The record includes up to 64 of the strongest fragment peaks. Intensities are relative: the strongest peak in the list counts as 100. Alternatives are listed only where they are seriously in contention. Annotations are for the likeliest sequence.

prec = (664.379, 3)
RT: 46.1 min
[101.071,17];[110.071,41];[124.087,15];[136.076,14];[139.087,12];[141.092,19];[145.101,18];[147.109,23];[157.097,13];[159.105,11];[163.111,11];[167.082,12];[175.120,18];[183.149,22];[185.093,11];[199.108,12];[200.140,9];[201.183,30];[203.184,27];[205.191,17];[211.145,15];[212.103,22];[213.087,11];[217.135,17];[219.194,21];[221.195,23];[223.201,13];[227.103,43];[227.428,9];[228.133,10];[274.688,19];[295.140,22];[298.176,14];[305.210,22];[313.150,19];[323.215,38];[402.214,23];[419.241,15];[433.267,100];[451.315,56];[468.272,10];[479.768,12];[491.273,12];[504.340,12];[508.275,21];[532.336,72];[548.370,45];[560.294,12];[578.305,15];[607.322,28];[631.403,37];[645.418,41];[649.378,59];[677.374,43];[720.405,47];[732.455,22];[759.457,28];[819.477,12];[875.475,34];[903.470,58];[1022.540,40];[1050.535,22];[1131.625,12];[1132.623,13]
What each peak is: 433.267: b(1), 532.336: b(2), 720.405: y(6), 631.403: b(3), 759.457: b(4), 607.322: y(5), 402.214: y(3)-NH3, 295.140: int. TPN-H2O, 313.150: int. TPN, 175.120: y(1), 101.071: imm Q, 419.241: y(3), 1132.623: y(10) iso1, 819.477: y(7), 504.340: a(2), 1131.625: y(10)
Hits:
1) [+304.2054]-QVVQTPNTVLSTPFR, 0.99
Elemental formula: C82[13C]7H147N24[15N]O26; Monoisotopic mass: 1990.1154 Da; Intensity explained: 30%; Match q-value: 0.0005; Order not fixed by the main ion series: P6-T8, S11-T12, P13-F14

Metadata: Taxon: Capra hircus. The study compares ovarian protein abundance between prepubertal and pubertal goats of an indigenous breed to find proteins linked to puberty onset. Left ovaries from three prepubertal and three pubertal goats were labelled with iTRAQ, pooled and analysed together by LC-MS/MS. Peptides were generated by digestion with trypsin. The data come from Q Exactive HF.